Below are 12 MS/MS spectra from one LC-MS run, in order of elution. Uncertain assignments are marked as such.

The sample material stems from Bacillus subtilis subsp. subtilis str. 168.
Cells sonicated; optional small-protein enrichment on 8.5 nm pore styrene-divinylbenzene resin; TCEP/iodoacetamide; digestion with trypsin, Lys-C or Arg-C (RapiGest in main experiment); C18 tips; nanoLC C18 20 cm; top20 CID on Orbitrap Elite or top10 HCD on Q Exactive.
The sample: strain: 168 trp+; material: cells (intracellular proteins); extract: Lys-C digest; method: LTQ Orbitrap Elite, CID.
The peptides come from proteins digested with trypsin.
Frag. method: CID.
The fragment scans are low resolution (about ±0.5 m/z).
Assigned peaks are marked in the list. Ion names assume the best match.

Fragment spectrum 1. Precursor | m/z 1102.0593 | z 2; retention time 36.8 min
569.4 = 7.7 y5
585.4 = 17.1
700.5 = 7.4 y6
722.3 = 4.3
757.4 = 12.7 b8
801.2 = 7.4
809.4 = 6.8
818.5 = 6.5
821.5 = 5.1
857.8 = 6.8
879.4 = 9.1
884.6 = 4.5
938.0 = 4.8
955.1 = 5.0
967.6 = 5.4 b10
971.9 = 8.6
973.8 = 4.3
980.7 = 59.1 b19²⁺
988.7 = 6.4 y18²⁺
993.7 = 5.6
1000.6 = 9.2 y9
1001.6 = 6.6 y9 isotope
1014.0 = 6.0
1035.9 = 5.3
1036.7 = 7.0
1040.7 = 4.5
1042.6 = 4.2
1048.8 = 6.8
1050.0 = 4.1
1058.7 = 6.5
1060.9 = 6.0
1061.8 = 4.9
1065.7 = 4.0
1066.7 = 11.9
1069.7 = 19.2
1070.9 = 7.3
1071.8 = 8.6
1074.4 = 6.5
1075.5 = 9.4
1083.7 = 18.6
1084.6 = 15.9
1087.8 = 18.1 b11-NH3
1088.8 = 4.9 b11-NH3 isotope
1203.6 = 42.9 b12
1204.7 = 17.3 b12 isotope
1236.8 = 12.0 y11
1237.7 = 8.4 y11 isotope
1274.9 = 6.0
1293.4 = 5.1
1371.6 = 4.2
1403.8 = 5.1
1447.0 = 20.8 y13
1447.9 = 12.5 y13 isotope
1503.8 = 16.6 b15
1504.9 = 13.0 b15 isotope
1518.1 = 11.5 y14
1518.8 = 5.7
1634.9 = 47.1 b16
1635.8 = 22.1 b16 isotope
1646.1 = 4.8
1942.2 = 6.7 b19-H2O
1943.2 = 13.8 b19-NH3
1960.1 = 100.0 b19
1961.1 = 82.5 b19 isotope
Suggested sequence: GGISNQEAPIHVSNVMPLDPK [0.80]

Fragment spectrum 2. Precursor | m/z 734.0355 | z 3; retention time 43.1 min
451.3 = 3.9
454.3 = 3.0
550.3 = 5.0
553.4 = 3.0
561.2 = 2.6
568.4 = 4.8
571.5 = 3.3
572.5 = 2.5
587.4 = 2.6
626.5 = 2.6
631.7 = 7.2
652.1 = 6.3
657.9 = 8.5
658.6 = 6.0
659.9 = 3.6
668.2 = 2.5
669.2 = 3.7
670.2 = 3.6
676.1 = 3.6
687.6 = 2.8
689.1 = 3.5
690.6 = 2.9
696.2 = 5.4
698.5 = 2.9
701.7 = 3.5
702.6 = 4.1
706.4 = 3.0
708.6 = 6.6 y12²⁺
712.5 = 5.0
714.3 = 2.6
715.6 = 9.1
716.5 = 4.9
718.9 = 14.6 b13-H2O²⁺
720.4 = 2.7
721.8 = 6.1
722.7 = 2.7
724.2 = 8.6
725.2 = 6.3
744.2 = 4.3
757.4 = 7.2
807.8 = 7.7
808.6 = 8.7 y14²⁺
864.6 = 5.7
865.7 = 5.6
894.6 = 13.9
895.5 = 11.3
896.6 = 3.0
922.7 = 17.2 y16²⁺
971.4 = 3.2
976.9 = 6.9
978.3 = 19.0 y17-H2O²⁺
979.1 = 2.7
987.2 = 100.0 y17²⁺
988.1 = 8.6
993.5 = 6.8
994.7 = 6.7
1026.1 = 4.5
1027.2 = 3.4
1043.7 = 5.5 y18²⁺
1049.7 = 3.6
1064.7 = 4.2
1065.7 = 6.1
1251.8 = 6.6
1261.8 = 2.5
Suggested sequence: LIENNEALEFGHSLEDQIK selected as M+1 [0.60]; LIENN(deam)EALEFGHSLEDQIK [0.15]; LIEN(deam)NEALEFGHSLEDQIK [0.10]

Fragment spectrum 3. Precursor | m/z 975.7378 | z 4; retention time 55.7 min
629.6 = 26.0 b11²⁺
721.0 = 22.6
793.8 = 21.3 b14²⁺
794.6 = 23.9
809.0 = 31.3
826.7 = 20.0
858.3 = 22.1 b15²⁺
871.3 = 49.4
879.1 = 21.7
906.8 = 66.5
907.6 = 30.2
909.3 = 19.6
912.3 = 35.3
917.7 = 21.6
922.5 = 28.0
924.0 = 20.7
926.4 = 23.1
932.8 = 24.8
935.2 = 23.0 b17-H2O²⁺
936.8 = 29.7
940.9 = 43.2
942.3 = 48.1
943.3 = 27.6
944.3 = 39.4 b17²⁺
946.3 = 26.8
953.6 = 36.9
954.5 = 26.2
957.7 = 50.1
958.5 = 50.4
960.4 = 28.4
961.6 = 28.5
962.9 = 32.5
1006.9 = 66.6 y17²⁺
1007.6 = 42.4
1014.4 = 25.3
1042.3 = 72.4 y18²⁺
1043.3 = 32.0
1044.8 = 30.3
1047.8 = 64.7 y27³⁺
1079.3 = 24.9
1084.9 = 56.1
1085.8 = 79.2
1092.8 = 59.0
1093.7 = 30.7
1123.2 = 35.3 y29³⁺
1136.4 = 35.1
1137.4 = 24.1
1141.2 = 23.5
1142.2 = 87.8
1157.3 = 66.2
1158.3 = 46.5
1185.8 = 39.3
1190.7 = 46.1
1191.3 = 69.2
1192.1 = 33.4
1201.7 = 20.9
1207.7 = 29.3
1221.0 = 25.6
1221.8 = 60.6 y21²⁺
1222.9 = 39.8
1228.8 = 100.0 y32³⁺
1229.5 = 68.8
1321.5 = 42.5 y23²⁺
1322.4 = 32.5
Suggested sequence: SQLM(ox)GIITRLQSLQETAEAANEPMQRYFEVN(deam)GEK selected as M+1 [0.55]; SQLM(ox)GIITRLQSLQETAEAAN(deam)EPMQRYFEVNGEK selected as M+1 [0.25]

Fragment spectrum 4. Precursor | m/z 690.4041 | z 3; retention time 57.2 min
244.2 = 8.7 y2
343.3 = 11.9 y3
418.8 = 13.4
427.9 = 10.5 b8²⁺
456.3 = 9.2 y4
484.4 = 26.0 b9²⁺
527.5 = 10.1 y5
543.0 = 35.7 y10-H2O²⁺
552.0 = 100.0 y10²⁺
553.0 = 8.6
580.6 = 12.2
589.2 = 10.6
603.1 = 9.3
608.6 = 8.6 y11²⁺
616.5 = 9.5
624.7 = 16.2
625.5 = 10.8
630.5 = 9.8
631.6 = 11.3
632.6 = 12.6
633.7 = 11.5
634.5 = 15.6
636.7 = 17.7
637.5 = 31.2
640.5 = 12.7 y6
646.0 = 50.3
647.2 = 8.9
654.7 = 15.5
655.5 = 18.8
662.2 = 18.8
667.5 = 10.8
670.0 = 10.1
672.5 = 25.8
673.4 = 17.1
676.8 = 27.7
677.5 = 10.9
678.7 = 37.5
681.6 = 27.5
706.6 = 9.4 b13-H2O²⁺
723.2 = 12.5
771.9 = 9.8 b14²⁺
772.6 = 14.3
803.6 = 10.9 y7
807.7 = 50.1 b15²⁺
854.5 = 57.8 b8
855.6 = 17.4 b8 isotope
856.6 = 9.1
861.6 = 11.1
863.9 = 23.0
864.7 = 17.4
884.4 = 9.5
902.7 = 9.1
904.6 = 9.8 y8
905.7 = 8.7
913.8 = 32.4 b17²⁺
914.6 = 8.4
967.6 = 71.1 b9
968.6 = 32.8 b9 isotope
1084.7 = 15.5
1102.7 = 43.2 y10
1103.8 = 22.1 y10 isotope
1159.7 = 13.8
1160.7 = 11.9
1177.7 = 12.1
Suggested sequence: (+26)-DIGRSVSLLPTTYIAIVPK [0.75]

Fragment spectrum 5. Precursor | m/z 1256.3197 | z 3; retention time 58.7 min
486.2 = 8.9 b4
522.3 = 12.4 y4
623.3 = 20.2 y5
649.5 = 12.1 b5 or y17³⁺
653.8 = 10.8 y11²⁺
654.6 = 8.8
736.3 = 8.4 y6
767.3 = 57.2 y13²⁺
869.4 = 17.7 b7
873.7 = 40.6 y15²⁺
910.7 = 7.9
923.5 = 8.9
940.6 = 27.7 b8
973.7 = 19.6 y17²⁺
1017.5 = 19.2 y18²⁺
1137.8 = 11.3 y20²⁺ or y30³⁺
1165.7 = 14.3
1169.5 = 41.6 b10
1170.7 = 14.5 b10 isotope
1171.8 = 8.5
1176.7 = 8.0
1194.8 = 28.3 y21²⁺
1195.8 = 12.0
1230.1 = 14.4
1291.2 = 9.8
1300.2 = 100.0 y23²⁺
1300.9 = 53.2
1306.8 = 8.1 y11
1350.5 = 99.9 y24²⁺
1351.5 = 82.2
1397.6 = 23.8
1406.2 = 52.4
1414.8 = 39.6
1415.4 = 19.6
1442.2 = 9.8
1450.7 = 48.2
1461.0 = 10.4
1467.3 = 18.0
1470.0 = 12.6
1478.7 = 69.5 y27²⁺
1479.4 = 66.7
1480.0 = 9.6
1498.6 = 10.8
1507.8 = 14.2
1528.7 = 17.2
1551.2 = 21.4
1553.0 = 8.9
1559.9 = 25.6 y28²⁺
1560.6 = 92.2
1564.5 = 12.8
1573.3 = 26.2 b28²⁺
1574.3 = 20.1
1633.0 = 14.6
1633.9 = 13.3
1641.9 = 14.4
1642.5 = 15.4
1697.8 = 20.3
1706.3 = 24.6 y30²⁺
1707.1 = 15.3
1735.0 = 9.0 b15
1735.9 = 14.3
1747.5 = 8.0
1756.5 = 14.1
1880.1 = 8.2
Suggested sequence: (cam)-VTVEYYGAQTPLNQLSSINVPEARMLVITPYDK [0.70]

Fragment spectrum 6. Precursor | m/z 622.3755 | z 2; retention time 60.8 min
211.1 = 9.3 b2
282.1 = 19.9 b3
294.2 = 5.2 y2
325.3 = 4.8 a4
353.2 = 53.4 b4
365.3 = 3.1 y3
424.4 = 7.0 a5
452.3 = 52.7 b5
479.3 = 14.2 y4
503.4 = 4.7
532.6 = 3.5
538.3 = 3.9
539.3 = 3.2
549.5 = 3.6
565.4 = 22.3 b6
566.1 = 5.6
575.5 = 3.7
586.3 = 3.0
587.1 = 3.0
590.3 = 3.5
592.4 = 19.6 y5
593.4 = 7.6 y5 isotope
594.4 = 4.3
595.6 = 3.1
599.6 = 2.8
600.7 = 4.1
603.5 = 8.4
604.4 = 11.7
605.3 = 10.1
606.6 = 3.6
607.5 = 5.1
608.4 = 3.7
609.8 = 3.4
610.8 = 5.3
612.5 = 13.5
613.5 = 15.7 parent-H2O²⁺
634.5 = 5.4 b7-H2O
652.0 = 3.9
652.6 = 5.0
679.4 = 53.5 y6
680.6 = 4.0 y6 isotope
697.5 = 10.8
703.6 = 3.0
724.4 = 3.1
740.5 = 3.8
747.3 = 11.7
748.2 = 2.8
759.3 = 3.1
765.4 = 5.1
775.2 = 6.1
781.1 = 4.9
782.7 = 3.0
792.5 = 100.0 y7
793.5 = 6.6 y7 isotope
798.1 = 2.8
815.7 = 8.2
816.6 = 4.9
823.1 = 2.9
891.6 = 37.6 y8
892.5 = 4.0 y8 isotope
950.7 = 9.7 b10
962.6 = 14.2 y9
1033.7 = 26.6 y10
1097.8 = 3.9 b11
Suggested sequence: (+26)-LAAAVLSINAFK [0.90]
PTMs: an acetaldehyde adduct on the N-terminus
Monoisotopic mass: 1242.7336 Da
Backbone bonds with an ion: 10 of 11
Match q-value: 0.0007

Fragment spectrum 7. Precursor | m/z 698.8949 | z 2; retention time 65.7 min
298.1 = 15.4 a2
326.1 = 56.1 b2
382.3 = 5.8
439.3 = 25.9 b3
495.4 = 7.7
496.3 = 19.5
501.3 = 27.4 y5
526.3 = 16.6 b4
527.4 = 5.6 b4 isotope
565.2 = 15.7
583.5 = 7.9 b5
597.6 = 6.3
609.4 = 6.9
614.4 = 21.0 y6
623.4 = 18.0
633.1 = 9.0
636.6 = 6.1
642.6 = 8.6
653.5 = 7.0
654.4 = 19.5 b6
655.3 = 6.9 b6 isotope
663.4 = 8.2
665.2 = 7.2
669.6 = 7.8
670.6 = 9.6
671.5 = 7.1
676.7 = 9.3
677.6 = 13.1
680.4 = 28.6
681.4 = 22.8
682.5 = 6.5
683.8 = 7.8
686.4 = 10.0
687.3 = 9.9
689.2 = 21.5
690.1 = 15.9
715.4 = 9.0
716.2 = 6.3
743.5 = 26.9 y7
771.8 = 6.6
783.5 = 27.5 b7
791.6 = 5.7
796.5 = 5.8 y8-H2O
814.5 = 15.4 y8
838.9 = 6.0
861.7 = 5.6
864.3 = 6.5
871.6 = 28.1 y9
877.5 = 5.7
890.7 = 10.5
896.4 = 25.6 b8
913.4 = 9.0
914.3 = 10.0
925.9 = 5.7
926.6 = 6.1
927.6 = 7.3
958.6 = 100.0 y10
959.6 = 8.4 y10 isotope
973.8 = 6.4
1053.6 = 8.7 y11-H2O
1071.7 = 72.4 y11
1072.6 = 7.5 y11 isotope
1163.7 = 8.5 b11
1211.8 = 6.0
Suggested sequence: (+26)-IWISGAELPAVSK [0.85]
PTMs: an acetaldehyde adduct on the N-terminus
Monoisotopic mass: 1395.7762 Da
Backbone bonds with an ion: 8 of 12
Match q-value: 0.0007

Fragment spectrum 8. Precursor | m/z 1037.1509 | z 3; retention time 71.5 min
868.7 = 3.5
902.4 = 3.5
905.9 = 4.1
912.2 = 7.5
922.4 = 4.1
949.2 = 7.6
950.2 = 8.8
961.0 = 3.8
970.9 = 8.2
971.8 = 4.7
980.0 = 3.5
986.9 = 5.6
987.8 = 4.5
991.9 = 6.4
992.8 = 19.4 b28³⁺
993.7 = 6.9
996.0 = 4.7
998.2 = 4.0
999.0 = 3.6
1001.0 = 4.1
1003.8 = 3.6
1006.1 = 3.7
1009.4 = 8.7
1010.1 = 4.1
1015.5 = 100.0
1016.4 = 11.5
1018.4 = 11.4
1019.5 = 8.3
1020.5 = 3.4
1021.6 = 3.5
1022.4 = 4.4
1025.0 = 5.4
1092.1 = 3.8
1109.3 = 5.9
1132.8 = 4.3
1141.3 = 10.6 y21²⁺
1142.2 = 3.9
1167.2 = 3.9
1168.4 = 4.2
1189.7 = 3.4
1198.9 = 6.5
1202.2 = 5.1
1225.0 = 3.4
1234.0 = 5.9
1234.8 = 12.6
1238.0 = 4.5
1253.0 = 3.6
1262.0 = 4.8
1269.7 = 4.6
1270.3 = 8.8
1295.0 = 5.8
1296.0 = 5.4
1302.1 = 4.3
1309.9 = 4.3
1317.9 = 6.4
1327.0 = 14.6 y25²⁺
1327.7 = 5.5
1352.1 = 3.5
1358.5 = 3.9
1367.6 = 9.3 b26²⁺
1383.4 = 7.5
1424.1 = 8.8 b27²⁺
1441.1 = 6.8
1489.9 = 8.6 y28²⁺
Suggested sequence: MPDLN(deam)AADVEAAMRM(ox)VEGTARSMGIVIED [0.50]; MPDLNAADVEAAMRM(ox)VEGTAR(cit)SMGIVIED [0.10]

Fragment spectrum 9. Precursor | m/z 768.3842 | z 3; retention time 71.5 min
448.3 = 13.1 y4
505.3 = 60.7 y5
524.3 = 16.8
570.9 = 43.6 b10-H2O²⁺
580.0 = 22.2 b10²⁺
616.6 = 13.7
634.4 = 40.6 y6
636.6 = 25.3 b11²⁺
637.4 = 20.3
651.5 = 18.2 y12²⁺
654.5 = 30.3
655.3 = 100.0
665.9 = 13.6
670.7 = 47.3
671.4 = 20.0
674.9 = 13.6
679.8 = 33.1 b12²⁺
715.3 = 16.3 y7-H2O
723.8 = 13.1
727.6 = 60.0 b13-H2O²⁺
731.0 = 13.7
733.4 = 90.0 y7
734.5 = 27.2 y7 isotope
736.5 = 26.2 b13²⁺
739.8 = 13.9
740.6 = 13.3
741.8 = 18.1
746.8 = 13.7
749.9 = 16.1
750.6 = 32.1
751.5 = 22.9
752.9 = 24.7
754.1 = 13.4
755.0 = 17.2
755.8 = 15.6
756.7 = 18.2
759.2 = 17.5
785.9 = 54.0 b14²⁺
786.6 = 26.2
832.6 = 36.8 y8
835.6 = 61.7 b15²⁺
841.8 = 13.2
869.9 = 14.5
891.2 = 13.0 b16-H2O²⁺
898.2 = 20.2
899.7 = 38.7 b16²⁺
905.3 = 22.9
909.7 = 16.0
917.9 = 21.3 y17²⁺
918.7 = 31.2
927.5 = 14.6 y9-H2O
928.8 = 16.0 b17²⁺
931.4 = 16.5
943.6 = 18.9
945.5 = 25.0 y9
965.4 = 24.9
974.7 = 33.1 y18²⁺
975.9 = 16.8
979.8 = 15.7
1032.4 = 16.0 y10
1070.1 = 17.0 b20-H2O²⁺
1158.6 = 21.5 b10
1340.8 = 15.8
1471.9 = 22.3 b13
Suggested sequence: (+26)-DDVIDEMASRLSLVVEGETAK [0.25]

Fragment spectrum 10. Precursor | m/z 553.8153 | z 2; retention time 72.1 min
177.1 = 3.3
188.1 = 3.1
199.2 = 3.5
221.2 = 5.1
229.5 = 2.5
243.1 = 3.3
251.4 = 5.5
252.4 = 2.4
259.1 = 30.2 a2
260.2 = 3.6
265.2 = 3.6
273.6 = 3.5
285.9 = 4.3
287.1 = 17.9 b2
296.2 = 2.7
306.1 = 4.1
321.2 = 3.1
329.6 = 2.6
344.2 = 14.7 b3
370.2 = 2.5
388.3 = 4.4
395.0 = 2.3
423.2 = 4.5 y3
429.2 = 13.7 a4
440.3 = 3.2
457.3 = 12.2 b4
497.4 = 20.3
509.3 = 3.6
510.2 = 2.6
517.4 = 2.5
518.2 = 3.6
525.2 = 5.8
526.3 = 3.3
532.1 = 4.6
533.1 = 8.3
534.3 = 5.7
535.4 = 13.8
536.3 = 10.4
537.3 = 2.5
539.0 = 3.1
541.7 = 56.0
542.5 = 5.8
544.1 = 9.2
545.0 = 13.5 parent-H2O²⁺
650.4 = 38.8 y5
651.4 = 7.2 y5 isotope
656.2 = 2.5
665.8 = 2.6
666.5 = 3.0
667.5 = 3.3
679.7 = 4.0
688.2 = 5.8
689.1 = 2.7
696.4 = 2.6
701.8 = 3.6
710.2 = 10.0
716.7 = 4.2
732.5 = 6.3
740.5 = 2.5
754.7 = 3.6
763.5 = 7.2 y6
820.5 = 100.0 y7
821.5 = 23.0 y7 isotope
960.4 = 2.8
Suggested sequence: (+26)-LFGIVQFEK [0.70]

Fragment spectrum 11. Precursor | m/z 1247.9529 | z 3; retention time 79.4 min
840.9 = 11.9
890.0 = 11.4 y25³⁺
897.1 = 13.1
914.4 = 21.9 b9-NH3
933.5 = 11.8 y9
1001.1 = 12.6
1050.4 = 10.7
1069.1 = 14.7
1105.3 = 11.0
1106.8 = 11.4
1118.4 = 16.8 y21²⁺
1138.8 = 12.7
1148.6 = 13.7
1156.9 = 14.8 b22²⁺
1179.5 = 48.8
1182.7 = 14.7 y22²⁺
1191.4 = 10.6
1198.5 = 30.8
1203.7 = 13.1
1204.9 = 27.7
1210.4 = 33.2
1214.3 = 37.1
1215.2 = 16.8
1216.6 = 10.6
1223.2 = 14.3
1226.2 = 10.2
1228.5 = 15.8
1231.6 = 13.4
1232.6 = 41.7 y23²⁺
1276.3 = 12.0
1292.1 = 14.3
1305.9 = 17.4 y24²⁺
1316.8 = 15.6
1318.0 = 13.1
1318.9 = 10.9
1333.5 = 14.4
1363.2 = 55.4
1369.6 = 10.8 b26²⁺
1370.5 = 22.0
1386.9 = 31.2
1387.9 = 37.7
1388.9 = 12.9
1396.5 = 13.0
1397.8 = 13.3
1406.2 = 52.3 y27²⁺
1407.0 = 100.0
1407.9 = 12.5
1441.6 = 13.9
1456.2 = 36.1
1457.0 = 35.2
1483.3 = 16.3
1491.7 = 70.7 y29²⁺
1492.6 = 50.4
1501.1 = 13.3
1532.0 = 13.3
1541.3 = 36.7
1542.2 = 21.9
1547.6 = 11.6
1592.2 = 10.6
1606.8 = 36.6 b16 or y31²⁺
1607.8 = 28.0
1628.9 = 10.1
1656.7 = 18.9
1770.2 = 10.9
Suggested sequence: DGQTEMVAVSGGFVEVRPDHVTILAQ(deam)AAETAEGIDK [0.30]; DGQTEMVAVSGGFVEVR(cit)PDHVTILAQAAETAEGIDK [0.15]; DGQTEMVAVSGGFVEVRPDHVTILAQAAETAEGIDK selected as M+1 [0.05]

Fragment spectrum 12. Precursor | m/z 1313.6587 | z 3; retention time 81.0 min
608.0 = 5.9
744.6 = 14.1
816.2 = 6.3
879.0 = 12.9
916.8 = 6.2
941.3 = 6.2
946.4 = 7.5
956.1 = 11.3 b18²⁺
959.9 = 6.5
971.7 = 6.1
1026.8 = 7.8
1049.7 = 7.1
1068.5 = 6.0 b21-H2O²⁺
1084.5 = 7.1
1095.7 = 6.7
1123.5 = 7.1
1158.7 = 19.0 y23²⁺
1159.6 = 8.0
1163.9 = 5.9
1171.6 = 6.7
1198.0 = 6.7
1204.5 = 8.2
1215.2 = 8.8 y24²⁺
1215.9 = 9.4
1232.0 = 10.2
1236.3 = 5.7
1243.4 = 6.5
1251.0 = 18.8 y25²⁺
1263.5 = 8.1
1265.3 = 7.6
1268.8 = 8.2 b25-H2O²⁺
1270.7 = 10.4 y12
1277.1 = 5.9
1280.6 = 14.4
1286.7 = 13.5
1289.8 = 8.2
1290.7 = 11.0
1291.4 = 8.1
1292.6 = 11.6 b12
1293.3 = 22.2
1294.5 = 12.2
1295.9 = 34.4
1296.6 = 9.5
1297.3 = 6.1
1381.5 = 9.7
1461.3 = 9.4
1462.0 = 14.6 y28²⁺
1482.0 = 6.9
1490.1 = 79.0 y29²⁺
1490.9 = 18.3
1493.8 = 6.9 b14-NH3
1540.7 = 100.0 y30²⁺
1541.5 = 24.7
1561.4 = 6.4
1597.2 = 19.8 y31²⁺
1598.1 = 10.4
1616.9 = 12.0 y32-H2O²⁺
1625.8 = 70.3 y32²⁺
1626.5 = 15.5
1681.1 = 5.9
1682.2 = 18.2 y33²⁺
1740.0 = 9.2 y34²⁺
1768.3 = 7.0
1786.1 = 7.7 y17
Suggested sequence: FLEADIGITGC(cam)N(deam)FAIADTGSVSLVTN(deam)EGNGRLVSTLPK [0.45]; FLEADIGITGC(cam)N(deam)FAIADTGSVSLVTNEGN(deam)GRLVSTLPK [0.25]; FLEADIGITGC(cam)NFAIADTGSVSLVTN(deam)EGN(deam)GRLVSTLPK [0.10]